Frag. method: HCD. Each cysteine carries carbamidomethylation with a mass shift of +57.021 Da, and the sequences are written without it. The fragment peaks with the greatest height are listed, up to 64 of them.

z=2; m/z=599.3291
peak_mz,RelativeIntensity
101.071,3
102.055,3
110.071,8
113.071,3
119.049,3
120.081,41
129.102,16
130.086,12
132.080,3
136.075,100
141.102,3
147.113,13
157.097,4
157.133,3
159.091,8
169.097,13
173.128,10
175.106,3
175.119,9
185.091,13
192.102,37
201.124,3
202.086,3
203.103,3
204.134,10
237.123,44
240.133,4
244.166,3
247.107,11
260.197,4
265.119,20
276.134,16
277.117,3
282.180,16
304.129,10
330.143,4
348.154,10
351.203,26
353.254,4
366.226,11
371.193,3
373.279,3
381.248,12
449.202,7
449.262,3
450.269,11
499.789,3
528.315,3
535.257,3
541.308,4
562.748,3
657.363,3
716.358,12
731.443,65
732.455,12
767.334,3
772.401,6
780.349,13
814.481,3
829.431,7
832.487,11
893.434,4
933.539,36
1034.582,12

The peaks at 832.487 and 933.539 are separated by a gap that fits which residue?
Spacing 101.052 -> threonine (T), residue mass 101.048.

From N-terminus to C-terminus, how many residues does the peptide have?
It contains 11 residues.

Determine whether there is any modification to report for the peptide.
None.

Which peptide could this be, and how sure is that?
YTTTPALVFGK
Confidence: 0.99

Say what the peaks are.
147.113: y1; 204.134: y2; 351.203: y3; 450.269: y4; 282.180: y5^2; 731.443: y7; 366.226: y7^2; 832.487: y8; 933.539: y9; 1034.582: y10; 265.119: b2; 129.102: y1-H2O; 130.086: y1-NH3; 814.481: y8-H2O; 247.107: b2-H2O; 348.154: b3-H2O; 449.202: b4-H2O; 237.123: a2; 141.102: int PA-CO; 169.097: int PA; 175.106: int TT-CO; 185.091: int TT-H2O; 203.103: int TT; 371.193: int TTPA; 381.248: int PALV; 528.315: int PALVF; 120.081: imm(F); 136.075: imm(Y)

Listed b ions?
b2.

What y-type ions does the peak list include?
y1, y2, y3, y4, y5, y7, y8, y9 and y10.